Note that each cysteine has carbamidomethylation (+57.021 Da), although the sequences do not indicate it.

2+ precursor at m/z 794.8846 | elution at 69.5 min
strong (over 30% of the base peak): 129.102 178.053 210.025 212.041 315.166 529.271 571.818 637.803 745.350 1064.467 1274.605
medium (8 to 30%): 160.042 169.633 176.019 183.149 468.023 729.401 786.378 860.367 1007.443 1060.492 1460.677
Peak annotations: 529.27 (y4); 745.35 (y6); 860.37 (y7); 1007.44 (y8); 1064.47 (y9); 1274.61 (y11); 637.80 (y11^2); 1460.68 (y13); 315.17 (b3); 729.40 (b7); 1060.49 (b10); 786.38 (precursor-NH3^2)
Best match: KGEPLGFDTDEQPR
Estimated probability: 99%
Chemical formula: C68H105N19O25
Theoretical neutral mass: 1587.7529 Da
Error: +1.1 ppm
Explained intensity: 56%
Cleavages seen: 7 of 13
Species: Pseudomonas aeruginosa
Observed mass: 1587.755 Da
Residues whose order the peaks leave open: G2-E3, P4-L5, T9-D10, E11-R14

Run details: The biological source of the sample is Pseudomonas aeruginosa PAO1. Experimental condition: strain: PAO1; material: cell lysate; medium: iron-starvation medium. Protease used: trypsin. Instrument used: Q Exactive.